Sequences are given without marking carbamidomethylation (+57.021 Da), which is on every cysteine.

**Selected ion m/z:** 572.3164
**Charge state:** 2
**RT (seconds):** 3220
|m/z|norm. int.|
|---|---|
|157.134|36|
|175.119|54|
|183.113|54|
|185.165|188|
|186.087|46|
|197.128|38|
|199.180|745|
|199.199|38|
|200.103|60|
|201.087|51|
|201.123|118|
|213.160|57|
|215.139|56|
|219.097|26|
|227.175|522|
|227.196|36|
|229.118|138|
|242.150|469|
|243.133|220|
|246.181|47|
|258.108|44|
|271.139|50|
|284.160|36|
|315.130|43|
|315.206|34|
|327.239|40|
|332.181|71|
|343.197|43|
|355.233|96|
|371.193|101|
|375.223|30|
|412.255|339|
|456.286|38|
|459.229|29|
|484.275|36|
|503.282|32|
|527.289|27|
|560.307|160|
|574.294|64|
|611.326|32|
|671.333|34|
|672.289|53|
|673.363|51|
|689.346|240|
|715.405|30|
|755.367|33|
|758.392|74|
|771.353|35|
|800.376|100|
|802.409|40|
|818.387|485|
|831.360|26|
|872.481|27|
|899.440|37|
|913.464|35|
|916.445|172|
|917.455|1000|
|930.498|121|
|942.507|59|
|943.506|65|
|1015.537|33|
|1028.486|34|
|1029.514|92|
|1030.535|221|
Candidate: ILVEEGQEVK (very high)
Molecular formula: C50H86N12O18
Error: -0.0 ppm
Backbone bonds with an ion: 8 of 9
Neutral mass: 1142.618 Da
Stretches of unproven order: V9-K10
Peak identities: 246.181 -> y2, 375.223 -> y3, 503.282 -> y4, 560.307 -> y5, 689.346 -> y6, 818.387 -> y7, 917.455 -> y8, 459.229 -> y8++, 1030.535 -> y9, 227.175 -> b2, 671.333 -> y6-H2O, 800.376 -> y7-H2O, 899.440 -> y8-H2O, 199.180 -> a2, 185.165 -> internal-LV-CO, 186.087 -> internal-GQ, 201.123 -> internal-VE-CO, 213.160 -> internal-LV, 229.118 -> internal-VE, 258.108 -> internal-QE, 315.130 -> internal-EGQ

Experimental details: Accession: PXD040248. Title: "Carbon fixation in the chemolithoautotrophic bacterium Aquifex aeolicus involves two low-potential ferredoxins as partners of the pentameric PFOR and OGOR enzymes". Sample species: Aquifex aeolicus. Experimental condition: strain: VF5; material: cells; medium: SME mineral medium with thiosulfate under H2/CO2; time: late exponential phase; extract: total protein extract (5% SDS), S-Trap digestion. Protein cleavage by trypsin. Tandem mass spectra were obtained on Q Exactive by means of HCD fragmentation.